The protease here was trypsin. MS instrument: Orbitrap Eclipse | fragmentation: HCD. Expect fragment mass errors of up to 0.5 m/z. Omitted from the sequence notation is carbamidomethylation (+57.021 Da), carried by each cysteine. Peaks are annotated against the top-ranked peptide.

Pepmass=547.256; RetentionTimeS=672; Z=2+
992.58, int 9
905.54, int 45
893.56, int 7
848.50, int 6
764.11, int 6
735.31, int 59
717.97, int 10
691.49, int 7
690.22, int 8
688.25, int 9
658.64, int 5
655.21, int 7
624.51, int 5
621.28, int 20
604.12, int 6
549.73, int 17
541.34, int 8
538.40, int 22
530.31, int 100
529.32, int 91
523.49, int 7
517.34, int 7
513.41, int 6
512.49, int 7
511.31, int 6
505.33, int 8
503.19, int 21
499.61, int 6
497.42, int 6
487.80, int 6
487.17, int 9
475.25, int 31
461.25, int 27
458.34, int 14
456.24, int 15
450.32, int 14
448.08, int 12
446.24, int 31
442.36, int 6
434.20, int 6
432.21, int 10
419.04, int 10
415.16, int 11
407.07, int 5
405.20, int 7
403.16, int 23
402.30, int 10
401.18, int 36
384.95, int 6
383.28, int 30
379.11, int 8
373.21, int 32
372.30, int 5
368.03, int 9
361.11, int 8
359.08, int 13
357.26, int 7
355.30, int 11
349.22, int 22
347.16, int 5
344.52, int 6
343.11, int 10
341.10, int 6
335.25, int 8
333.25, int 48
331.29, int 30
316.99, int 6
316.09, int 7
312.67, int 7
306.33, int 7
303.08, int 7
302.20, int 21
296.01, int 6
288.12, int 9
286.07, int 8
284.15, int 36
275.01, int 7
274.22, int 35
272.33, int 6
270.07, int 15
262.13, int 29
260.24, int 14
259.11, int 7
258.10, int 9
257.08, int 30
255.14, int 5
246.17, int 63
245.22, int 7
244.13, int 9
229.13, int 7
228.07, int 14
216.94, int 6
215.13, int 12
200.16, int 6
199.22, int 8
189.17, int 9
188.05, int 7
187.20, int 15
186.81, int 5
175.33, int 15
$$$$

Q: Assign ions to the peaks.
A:
y4 461.25
y5 +C 621.28
y6 +N 735.31
y7 +L 848.50
y8 +G 905.54
y9 +S 992.58
b2 +TS 189.17
b3 +G 246.17
b7 690.22
b3-18 228.07
b4-18 341.10
b5-17 456.24
b4 or y6-18(2+) 359.08
precursor-18(2+) 538.40

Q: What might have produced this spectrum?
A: TSGLNCGTQR
ID confidence: 0.99

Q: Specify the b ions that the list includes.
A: b2, b3 and b7.